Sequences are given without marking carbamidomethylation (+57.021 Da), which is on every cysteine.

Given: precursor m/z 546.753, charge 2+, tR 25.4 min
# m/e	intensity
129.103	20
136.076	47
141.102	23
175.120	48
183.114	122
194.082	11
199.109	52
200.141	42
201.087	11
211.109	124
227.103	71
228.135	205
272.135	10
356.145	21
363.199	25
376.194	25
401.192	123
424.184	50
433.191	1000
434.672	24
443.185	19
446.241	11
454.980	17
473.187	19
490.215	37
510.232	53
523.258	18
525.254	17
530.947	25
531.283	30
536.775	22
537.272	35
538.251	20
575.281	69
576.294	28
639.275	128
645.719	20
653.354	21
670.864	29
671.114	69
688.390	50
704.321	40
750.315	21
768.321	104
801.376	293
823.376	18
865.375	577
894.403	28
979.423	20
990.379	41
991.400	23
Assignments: y1 +R 175.120 | y3 +TS 363.199 | y4 +M[Oxidation] 510.232 | y5 +E 639.275 | y6 +E 768.321 | y7 +P 865.375 | y7^2+ 433.191 | y8 +N 979.423 | y8^2+ 490.215 | b2 +LN 228.135 | y4-CH4SO 446.241 | y5-CH4SO 575.281 | y6-CH4SO 704.321 | y6-H2O 750.315 | y7-CH4SO 801.376 | y7-CH4SO^2+ 401.192 | y7-H2O^2+ 424.184 | b2-NH3 211.109 | a2 200.141 | int PE-CO 199.109 | int PE 227.103 | int PEE 356.145
What it could be:
  LNPEEM[Oxidation]TSR (0.99)
PTMs: oxidation on M6; Chemical formula: C43H73N13O18S; Monoisotopic mass: 1091.4917 Da; Matched intensity: 79%; Bonds covered: 7 of 8; From protein: Protein arginine N-methyltransferase 8 (PRMT8, Q9NR22); Location: 65-73; Organism: Homo sapiens; Neutral mass: 1091.491 Da; Order taken from the database: T7-S8

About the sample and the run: The analysed material came from Homo sapiens. MS/MS fragmentation: HCD.